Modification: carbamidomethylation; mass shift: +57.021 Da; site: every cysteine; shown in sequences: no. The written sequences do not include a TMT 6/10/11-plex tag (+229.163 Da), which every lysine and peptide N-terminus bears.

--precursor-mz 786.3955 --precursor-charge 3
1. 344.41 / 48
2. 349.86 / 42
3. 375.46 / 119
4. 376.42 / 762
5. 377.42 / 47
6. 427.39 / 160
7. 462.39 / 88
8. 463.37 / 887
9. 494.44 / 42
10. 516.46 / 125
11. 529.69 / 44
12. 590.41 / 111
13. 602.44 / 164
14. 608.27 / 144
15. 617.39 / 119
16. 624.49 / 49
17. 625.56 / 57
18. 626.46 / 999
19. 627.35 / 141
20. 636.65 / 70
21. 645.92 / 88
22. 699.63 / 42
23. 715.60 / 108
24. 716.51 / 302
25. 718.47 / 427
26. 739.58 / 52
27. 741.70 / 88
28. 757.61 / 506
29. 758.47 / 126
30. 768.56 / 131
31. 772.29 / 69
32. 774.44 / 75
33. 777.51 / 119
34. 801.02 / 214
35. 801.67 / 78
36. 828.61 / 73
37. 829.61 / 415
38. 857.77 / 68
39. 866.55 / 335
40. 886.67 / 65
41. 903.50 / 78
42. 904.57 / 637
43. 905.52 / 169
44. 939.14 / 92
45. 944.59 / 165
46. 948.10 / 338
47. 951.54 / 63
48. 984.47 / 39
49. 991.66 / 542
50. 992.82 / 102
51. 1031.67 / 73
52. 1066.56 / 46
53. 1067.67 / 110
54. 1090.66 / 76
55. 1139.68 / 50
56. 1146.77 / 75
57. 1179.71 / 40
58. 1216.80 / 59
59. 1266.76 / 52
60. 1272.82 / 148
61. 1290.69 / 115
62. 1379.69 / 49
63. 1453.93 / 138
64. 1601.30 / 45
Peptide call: NTATVLDSDGSYFMYSK
Match probability: 0.99
Modified residues: only the fixed ones | Molecular formula: C99[13C]8H163N21[15N]2O34S | Explained intensity: 77% | Backbone bonds with an ion: 14 of 16
Annotation: 376.42 y1 +K; 463.37 y2 +S; 626.46 y3 +Y; 757.61 y4 +M; 904.57 y5 +F; 1067.67 y6 +Y; 344.41 b1 +N; 617.39 b4 +TAT; 716.51 b5 +V; 829.61 b6 +L; 944.59 b7 +D; 1031.67 b8 +S; 1146.77 b9 +D; 602.44 b10++ +G; 1290.69 b11 +S; 645.92 b11++; 1453.93 b12 +Y; 801.02 b13++ +F; 866.55 b14++ +M; 948.10 b15++ +Y; 991.66 b16++ +S; 739.58 y4-H2O; 886.67 y5-H2O; 427.39 b2-H2O; 718.47 b12-H2O++; 939.14 b15-H2O++; 516.46 b3 or b8++; 377.42 y1 iso1; 627.35 y3 iso1; 758.47 y4 iso1; 905.52 y5 iso1

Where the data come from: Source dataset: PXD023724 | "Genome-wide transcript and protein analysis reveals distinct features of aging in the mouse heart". Species of origin: Mus musculus. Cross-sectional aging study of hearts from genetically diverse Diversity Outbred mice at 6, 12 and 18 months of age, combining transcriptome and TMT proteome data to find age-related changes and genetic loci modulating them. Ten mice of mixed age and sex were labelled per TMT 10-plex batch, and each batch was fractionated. Protein digestion was performed with trypsin. MS2 spectra: CID, acquired on Orbitrap Fusion. Fragment tolerance: 0.5 m/z.